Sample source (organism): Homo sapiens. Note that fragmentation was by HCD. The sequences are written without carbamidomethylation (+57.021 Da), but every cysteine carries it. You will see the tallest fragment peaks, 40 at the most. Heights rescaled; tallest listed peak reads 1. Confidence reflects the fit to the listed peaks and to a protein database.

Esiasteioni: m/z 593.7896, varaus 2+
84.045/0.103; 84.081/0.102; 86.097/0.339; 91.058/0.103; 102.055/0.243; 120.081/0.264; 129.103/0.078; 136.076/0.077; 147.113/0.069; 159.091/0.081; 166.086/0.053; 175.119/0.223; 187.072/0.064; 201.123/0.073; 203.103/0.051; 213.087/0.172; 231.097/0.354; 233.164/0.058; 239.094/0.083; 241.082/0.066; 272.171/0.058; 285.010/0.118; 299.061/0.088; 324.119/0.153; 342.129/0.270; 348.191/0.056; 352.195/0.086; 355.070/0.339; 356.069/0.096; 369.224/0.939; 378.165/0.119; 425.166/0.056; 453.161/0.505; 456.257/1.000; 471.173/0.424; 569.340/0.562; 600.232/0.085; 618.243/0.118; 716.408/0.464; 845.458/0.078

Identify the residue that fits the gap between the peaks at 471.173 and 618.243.
The difference is 147.070, which corresponds to phenylalanine (F), residue mass 147.068.

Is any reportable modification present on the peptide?
Yes, list cyclisation to pyroglutamate on the N-terminus.

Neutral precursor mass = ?
The value is 1185.565 Da, the product of (m/z − 1.00728) and 2.

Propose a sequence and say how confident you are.
#1 [Gln->pyro-Glu]-QETEFLSPPR	very high

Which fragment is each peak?
456.257 → y4
369.224 → y3
569.340 → y5
453.161 → b4-H2O
716.408 → y6
471.173 → b4
231.097 → internal-ET
86.097 → imm. L/I
342.129 → b3
120.081 → imm. F
102.055 → imm. E
175.119 → y1
213.087 → a2
324.119 → b3-H2O
378.165 → internal-TEF
618.243 → b5
84.045 → a1
352.195 → y3-NH3
600.232 → b5-H2O
845.458 → y7
201.123 → internal-LS
241.082 → b2
272.171 → y2
348.191 → internal-FLS
203.103 → internal-ET-CO

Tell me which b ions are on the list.
b2, b3, b4 and b5.